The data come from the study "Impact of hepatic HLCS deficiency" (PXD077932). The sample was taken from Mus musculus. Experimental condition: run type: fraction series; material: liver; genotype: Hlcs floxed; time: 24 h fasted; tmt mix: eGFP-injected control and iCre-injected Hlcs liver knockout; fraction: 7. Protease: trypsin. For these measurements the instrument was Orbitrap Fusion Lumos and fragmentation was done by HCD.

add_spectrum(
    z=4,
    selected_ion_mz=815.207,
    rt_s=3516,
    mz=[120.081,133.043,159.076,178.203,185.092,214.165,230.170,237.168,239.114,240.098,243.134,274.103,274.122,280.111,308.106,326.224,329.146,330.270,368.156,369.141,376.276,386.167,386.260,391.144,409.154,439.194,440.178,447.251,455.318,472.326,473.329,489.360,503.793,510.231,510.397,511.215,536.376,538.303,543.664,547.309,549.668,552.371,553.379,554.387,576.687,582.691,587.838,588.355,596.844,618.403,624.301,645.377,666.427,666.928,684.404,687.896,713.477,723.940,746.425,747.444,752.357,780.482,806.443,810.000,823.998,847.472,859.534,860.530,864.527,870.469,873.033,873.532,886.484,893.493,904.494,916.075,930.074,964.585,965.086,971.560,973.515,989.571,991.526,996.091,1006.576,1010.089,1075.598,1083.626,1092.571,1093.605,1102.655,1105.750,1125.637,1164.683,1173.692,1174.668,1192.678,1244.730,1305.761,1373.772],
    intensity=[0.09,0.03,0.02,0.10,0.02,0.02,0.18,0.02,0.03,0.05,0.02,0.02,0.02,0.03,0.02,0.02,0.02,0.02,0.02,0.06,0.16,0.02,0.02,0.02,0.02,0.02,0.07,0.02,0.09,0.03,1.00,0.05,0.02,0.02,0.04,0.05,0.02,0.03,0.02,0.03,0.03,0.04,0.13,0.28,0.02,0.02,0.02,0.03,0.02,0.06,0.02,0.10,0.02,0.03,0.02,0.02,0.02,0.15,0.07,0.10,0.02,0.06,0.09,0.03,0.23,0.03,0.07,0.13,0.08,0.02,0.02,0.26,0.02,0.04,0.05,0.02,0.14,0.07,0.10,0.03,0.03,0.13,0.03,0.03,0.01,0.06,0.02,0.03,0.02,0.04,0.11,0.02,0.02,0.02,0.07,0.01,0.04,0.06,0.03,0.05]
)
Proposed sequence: K[+229.1629]PVPPK[+229.1629]PEDLSVIC[+57.0215]FTSGTTGDPK[+229.1629]
Chance of being right: 0.80
Other contenders: [+229.1629]-KPVPPK[+229.1629]PEDLSVIC[+57.0215]FTSGTTGDPK[+229.1629] (0.20)
From protein: Long-chain-fatty-acid--CoA ligase 5 (Acsl5, Q8JZR0); Taxon: Mus musculus; Precursor neutral mass: 3256.799 Da
Marked peaks (first sequence):
imm(F)	120.08
imm(C(cam))	133.04
internal GT	159.08
tag ion	230.17
y2²⁺	237.17
internal TGD	274.10
internal IC[+57.0215]	274.12
internal C[+57.0215]F-CO	280.11
internal C[+57.0215]F	308.11
b4²⁺	326.22
a1	330.27
y1	376.28
internal C[+57.0215]FT-H2O	391.14
internal C[+57.0215]FT	409.15
b2	455.32
y2	473.33
b3-H2O	536.38
b11³⁺	549.67
internal PPK[+229.1629]	552.37
b6²⁺	553.38
b3	554.39
b12³⁺	582.69
y3	588.36
y4	645.38
b8²⁺	666.43
b8²⁺ isotope	666.93
b9²⁺	723.94
y5	746.43
b10²⁺	780.48
b11²⁺	824.00
y6	847.47
b12-H2O²⁺	864.53
b12²⁺	873.53
y7-H2O	886.48
internal PPK[+229.1629]PED	893.49
y7	904.49
b13²⁺	930.07
y8-H2O	973.52
y8	991.53
b14²⁺	1010.09
b15²⁺	1083.63
y9	1092.57
b6	1105.75
b16-NH3²⁺	1125.64